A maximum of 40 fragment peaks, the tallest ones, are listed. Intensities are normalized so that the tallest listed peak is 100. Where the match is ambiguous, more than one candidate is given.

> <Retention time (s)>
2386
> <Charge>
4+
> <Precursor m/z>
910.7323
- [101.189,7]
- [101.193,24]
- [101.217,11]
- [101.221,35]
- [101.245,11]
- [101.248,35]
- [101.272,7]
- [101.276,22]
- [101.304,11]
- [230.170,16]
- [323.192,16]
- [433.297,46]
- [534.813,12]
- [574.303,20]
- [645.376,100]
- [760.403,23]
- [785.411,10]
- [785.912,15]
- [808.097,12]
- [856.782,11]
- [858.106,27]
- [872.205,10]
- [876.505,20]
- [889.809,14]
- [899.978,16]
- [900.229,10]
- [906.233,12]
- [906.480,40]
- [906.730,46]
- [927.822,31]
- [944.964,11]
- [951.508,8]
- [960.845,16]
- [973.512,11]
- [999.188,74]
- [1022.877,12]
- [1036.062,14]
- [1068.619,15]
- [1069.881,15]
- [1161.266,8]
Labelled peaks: no assignments
First choice: no reliable match
Observed mass: 3638.900 Da

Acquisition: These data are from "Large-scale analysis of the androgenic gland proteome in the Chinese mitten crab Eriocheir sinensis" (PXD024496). Taxon: Eriocheir sinensis. Experimental condition: material: androgenic gland. Proteins were digested with trypsin. Fragmentation was carried out by HCD, with Q Exactive HF as the instrument.